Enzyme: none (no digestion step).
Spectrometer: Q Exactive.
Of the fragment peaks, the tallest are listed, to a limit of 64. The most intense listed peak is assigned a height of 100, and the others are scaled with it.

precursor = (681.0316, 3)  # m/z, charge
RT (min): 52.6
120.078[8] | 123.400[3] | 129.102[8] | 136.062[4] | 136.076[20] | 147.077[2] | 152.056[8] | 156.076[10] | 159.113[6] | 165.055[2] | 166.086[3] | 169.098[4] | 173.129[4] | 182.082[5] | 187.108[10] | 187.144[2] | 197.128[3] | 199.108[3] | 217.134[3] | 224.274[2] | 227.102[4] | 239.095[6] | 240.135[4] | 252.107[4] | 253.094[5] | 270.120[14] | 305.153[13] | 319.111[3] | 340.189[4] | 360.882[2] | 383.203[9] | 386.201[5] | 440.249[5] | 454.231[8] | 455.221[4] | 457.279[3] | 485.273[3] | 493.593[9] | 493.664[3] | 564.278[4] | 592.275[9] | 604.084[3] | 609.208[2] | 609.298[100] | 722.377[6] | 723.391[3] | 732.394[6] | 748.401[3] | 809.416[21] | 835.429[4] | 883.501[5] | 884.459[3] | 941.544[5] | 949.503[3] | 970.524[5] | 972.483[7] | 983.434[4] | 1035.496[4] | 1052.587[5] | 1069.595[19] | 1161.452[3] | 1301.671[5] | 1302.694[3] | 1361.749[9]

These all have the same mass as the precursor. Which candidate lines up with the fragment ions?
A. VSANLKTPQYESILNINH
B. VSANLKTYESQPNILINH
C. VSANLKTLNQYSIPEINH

The peptide is VSANLKTLNQYSIPEINH (C).

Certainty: very high, 99%
Matched peaks: immonium Y (136.08) | y1 (156.08) | a2 (159.11) | b2-H2O (169.10) | b2 (187.11) | int(PE-CO) (199.11) | int(PE) (227.10) | b3-H2O (240.14) | y2-H2O (252.11) | y2-NH3 (253.09) | y2 (270.12) | y5²⁺ (305.15) | int(IPE) (340.19) | y3 (383.20) | int(SANL) (386.20) | int(PEIN) (454.23) | a5 (457.28) | b5 (485.27) | y5-NH3 (592.28) | y5 (609.30) | y6 (722.38) | y7 (809.42) | b9 (941.54) | y8 (972.48) | b10-NH3 (1052.59) | b10 (1069.60) | b12-H2O (1301.67)